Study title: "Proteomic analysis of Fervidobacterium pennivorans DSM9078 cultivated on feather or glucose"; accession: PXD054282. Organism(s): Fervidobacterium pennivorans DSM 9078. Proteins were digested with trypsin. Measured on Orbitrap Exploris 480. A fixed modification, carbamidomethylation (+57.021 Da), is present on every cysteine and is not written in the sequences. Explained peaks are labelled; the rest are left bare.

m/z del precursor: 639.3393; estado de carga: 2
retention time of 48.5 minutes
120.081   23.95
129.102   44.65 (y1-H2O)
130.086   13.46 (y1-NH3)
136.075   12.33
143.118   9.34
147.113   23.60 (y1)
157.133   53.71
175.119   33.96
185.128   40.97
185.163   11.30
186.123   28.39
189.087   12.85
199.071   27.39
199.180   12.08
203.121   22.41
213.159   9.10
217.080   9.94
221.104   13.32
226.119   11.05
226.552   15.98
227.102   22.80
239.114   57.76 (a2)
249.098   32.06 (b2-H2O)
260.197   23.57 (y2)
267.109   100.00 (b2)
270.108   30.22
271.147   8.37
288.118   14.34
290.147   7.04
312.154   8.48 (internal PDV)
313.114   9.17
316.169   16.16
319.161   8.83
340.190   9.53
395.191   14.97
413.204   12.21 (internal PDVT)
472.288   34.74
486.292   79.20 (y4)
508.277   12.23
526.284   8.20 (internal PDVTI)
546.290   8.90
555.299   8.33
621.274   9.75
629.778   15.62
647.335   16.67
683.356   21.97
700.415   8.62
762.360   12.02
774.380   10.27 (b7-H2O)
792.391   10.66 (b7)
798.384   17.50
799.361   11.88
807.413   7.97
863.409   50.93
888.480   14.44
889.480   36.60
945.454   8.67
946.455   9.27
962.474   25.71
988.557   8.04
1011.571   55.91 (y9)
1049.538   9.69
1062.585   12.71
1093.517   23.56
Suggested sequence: HEPDVTIPEIK
Assignment confidence: 99%
Chemical formula: C57H92N14O19 | Mass error: -1.8 ppm | Share of listed intensity explained: 35% | Species: Fervidobacterium pennivorans | Precursor neutral mass: 1276.664 Da | Cleavage: one end was not made by the enzyme | Order not fixed by the main ion series: H1-E2, P3-I7, P8-E9